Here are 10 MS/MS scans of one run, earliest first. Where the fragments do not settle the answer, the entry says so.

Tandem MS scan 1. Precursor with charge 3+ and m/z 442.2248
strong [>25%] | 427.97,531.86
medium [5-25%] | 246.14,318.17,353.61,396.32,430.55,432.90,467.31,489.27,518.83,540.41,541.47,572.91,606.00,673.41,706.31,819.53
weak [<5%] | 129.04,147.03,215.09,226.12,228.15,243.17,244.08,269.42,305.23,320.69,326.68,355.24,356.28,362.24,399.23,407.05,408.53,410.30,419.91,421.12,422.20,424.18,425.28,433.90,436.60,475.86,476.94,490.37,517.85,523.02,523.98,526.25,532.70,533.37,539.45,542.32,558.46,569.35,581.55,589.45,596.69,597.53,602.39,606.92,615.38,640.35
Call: (carb)-HAREDAINEVK (0.85); or something unlisted (0.15)
Modified residues: carbamylation on the N-terminus
Chemical formula: C54H89N19O20
Explained intensity: 23%
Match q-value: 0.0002
Peak annotations:
  147.03 y1
  228.15 y2-18
  246.14 y2
  326.68 b5^2
  353.61 b6-18^2 or b6-17^2
  475.86 b8^2
  489.27 y4
  490.37 y4 13C
  540.41 b9^2
  572.91 y10^2
  602.39 y5
  673.41 y6

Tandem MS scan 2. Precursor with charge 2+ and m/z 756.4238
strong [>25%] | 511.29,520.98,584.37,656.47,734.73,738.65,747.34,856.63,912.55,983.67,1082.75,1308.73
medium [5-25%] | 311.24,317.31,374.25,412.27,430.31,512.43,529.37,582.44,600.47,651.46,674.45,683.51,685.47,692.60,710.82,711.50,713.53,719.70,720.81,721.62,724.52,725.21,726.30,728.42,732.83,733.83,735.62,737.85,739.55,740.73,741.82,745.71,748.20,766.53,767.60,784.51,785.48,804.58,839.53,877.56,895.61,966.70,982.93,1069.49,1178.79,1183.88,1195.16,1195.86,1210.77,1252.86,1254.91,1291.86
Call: (cam)-LSATVAQQPELIGK (0.60); or something unlisted (0.40)
Peak annotations:
  311.24 b3-18
  317.31 y3
  412.27 b4-18 or y4-18
  430.31 b4 or y4
  511.29 b5-18
  512.43 b5-18 13C
  529.37 b5
  582.44 b6-18
  600.47 b6
  656.47 y6
  711.50 b7-17
  728.42 b7
  747.34 p-18^2
  766.53 y7-18
  767.60 y7-17
  784.51 y7
  785.48 y7 13C
  839.53 b8-17
  856.63 b8
  895.61 y8-17
  912.55 y8
  966.70 y9-17
  983.67 y9
  1082.75 y10
  1178.79 b11-17
  1183.88 y11
  1195.86 b11
  1254.91 y12
  1291.86 b12-17
  1308.73 b12

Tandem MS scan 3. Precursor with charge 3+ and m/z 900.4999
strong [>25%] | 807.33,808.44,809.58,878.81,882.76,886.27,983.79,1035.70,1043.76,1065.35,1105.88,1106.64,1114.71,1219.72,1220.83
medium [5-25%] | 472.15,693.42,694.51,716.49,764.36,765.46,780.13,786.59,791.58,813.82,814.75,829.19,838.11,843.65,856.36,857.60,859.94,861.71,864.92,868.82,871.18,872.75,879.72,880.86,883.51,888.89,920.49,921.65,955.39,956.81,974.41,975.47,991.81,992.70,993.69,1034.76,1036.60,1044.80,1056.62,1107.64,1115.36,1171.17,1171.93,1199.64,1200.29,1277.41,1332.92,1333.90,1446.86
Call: TSLGLVYGGK(carb)SAEHNVSLQTALAVIK (0.65); or something unlisted (0.35)
Peak annotations:
  472.15 b5
  716.49 b7-18
  791.58 b8
  829.19 b16^2
  838.11 y24^3
  843.65 y8
  872.75 b17^2
  955.39 y18^2
  956.81 y9
  983.79 y19^2
  1034.76 b20-18^2
  1043.76 y10 or b20^2
  1065.35 y20^2
  1106.64 b11
  1107.64 b11 13C
  1114.71 y21^2
  1171.17 y22^2 or b23^2
  1199.64 y23^2
  1220.83 b24^2
  1277.41 b25^2

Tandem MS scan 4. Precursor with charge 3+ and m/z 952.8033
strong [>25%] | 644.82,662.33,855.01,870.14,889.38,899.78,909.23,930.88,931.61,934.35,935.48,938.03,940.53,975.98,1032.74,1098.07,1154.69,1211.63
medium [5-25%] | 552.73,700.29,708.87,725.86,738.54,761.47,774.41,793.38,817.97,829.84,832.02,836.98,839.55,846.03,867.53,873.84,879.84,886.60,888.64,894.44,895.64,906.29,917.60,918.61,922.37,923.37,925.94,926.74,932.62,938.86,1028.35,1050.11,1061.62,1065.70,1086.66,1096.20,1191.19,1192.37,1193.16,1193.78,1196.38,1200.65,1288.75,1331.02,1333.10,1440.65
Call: (carb)-EYVNLMINQEYQPSTPTFLNAGRK (0.35); or something unlisted (0.65)
Peak annotations:
  644.82 y12^2
  662.33 b5
  708.87 y13^2
  793.38 b6
  855.01 y15^2
  895.64 y23^3
  906.29 b7 or y8
  975.98 y17^2 or b16^2
  1032.74 y18^2
  1086.66 y10-18
  1098.07 y19^2
  1154.69 y20^2
  1211.63 y21^2
  1288.75 y12
  1440.65 b11

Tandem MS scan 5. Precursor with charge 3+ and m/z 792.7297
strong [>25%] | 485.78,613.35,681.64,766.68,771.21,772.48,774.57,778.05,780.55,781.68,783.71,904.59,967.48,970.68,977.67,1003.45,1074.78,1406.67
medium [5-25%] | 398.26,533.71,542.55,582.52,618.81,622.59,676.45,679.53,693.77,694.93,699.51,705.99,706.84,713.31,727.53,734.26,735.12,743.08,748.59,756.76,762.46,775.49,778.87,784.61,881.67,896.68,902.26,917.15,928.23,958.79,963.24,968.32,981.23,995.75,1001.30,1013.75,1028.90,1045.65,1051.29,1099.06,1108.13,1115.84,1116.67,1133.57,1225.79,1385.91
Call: (carb)-TASLQAFEHQSYPLEELIEK (0.80); or something unlisted (0.20)
Peak annotations:
  398.26 b4-18
  613.35 b11-18^2 or y5-18
  622.59 b11^2
  694.93 b12-18^2
  762.46 b7
  881.67 y14^2
  917.15 y15^2
  970.68 y8
  981.23 y16^2
  1051.29 b18^2
  1115.84 b19^2
  1133.57 y9
  1406.67 b12

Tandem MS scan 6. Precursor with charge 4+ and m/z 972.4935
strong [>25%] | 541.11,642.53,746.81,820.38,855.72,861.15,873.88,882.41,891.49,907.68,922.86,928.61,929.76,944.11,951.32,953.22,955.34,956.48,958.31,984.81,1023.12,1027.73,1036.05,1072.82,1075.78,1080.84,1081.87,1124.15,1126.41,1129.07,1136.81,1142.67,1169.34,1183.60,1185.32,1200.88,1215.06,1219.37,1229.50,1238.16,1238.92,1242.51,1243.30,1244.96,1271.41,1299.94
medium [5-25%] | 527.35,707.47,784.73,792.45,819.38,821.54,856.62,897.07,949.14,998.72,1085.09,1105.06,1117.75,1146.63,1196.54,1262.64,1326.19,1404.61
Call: (carb)-EMSEFTKNNILSQASQAMLAQANQQPQNVLQLLR (0.30); or something unlisted (0.70)
Peak annotations:
  541.11 y9^2
  642.53 y5
  855.72 y7
  861.15 y15^2
  1027.73 b18^2
  1080.84 y9
  1081.87 y9 13C
  1126.41 y20^2
  1183.60 b21^2
  1219.37 b22^2
  1326.19 y24^2
  1404.61 b25^2

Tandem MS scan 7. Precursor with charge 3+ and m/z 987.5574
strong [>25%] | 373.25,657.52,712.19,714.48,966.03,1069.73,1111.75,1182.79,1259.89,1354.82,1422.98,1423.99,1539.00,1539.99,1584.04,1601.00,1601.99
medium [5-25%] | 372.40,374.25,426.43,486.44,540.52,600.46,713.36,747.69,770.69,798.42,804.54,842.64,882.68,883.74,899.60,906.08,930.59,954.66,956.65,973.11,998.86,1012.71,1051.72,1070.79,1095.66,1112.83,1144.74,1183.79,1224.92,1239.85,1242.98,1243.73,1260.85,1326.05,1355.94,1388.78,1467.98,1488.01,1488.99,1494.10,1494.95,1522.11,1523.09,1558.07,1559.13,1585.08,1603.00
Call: (carb)-EGITLREGGILGDLAPTLLDLLGVEKPK (0.60); or something unlisted (0.40)
Peak annotations:
  372.40 y3
  426.43 b4-18
  600.46 y5
  657.52 y6
  712.19 y13^2
  747.69 y14^2
  770.69 y7
  842.64 b7
  882.68 b8-17
  883.74 y8
  899.60 b8
  930.59 y27^3
  956.65 b9
  973.11 b19-18^2
  998.86 y9
  1069.73 b10
  1070.79 b10 13C
  1111.75 y10
  1112.83 y10 13C
  1182.79 b11
  1183.79 b11 13C
  1224.92 y11
  1239.85 b12
  1326.05 y12
  1354.82 b13
  1355.94 b13 13C
  1422.98 y13
  1423.99 y13 13C
  1467.98 b14
  1494.10 y14
  1539.00 b15
  1539.99 b15 13C

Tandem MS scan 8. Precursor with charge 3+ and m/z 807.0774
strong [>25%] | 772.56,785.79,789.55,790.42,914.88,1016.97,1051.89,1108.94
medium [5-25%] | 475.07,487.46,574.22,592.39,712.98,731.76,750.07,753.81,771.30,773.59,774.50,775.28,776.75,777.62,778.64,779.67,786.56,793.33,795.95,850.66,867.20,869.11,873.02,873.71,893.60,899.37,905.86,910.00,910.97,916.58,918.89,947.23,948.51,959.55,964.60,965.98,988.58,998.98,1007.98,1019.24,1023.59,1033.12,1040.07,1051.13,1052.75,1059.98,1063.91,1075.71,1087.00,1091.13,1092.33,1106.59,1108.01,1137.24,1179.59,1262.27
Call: (carb)-GFASSVQGFVSSFTTTGDIVAIGK (0.30); or something unlisted (0.70)
Peak annotations:
  487.46 y5
  592.39 b6
  772.56 y8
  773.59 y8 13C
  777.62 b8
  778.64 b8 13C
  850.66 y17^2
  873.71 y9
  914.88 y18^2
  1016.97 b20^2
  1023.59 b10
  1051.13 y21^2
  1075.71 y11
  1087.00 y22^2
  1108.94 b22^2
  1137.24 b23^2
  1179.59 b12-18

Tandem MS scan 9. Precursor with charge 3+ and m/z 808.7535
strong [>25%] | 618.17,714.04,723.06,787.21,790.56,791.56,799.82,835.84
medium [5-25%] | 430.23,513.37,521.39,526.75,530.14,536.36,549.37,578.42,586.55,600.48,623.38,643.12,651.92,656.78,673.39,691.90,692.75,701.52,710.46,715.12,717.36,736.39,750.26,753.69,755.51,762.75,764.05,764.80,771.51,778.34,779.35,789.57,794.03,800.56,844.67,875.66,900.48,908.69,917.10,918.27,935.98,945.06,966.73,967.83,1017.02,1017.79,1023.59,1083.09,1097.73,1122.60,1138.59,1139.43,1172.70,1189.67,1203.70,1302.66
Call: (carb)-WVHYGLTSTDVVDTALSYLLK (0.80); or something unlisted (0.20)
Peak annotations:
  536.36 y4
  623.38 y5
  651.92 b11^2
  701.52 b12^2
  736.39 y6
  800.56 b14-18^2
  835.84 b15-18^2
  900.48 b7
  908.69 y8
  935.98 b17-18^2
  945.06 b17^2
  1023.59 y9
  1083.09 b19^2
  1122.60 y10
  1203.70 b10 or y11-18
  1302.66 b11

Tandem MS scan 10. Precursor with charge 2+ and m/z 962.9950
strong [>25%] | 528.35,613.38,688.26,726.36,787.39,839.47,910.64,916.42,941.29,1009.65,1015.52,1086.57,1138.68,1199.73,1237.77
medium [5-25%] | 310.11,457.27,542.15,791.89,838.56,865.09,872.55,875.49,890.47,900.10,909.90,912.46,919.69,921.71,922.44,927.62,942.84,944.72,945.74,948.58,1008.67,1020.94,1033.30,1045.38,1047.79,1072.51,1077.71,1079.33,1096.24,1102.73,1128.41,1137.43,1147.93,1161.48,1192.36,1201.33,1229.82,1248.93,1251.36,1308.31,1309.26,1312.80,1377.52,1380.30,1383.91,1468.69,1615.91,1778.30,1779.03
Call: (carb)-DAIQAALLAVEVC(cam)AFYK (0.90)
Modified residues: carbamylation on the N-terminus and carbamidomethylation on C13
Chemical formula: C87H137N21O26S
Explained intensity: 70%
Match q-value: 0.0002
Peak annotations:
  310.11 y2
  457.27 y3
  528.35 y4
  613.38 b6
  688.26 y5
  726.36 b7
  787.39 y6
  791.89 y14^2
  839.47 b8
  910.64 b9
  916.42 y7
  1009.65 b10
  1015.52 y8
  1086.57 y9
  1138.68 b11
  1199.73 y10
  1237.77 b12
  1312.80 y11
  1383.91 y12
  1468.69 b14
  1615.91 b15
  1779.03 b16

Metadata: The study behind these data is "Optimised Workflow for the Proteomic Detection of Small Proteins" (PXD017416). The sample originates from Bacillus subtilis subsp. subtilis str. 168. Sample conditions: strain: 168 trp+; material: cells; extract: Lys-C digest; method: LTQ Orbitrap Elite, CID. Which fragmentation method? CID. Fragment m/z values are accurate only to about 0.5.